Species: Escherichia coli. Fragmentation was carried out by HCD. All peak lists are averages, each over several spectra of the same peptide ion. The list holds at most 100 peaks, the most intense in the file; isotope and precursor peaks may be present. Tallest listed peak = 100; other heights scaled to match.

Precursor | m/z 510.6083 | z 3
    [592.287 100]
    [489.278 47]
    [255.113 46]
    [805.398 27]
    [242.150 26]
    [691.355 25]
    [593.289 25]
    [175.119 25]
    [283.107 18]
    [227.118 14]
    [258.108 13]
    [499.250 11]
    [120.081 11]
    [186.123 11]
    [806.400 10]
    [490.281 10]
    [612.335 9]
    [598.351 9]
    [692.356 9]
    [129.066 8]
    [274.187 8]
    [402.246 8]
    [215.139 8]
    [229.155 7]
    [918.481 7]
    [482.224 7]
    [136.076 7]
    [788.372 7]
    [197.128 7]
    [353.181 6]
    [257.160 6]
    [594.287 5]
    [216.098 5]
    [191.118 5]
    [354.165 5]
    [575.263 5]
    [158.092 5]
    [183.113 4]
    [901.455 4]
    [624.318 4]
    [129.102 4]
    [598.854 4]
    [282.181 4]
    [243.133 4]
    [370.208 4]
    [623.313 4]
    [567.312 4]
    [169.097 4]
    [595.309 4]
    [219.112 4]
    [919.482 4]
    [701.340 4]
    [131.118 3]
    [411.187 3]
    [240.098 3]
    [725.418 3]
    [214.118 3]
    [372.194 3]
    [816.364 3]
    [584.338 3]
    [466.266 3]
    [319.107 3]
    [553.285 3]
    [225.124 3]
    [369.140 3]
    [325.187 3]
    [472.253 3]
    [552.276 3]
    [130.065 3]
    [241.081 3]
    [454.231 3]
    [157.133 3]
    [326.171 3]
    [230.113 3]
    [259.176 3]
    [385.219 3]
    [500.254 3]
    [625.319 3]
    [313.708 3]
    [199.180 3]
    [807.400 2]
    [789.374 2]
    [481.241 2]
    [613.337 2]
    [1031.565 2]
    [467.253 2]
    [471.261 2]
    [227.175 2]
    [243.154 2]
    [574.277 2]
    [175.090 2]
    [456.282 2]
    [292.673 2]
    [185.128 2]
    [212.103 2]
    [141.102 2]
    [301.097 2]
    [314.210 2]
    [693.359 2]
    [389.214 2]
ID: GALQEILNVCSQVR
Estimated confidence: 99%
Modifications: none; Elemental formula: C64H112N20O21S; Calculated monoisotopic mass: 1528.8032 Da; Share of listed intensity explained: 69%; Bonds covered: 12 of 13; Protein: Magnesium-transporting ATPase, P-type 1 (mgtA, P0ABB8); Position in protein: 469-482; Taxon: Escherichia coli; Residues the ladder does not order: G1-A2
Fragment ions:
mz,ion
129.066,b2
157.133,AL-28 internal
158.092,y1-17
175.119,y1
185.128,AL internal
186.123,NV-28 internal
199.180,IL-28 internal
214.118,NV internal
215.139,EI-28 internal
216.098,SQ internal
225.124,EI-18 internal
227.175,IL internal
230.113,QE-28 internal
240.098,QE-18 internal
242.150,b3
243.133,EI internal
243.154,b3 13C
257.160,y2-17
258.108,QE internal
274.187,y2
301.097,CSQ-18 internal
319.107,CSQ internal
353.181,b4-17
370.208,b4
385.219,y3-17
402.246,y3
471.261,y4-18
472.253,y4-17
481.241,b5-18
482.224,b5-17
489.278,y4
490.281,y4 13C
499.250,b5
500.254,b5 13C
574.277,y5-18
575.263,y5-17
584.338,a6
592.287,y5
593.289,y5 13C
594.287,y5 13C2
595.309,b6-17
612.335,b6
613.337,b6 13C
691.355,y6
692.356,y6 13C
693.359,y6 13C2
725.418,b7
788.372,y7-17
789.374,y7-17 13C
805.398,y7
806.400,y7 13C
807.400,y7 13C2
901.455,y8-17
918.481,y8
919.482,y8 13C
1031.565,y9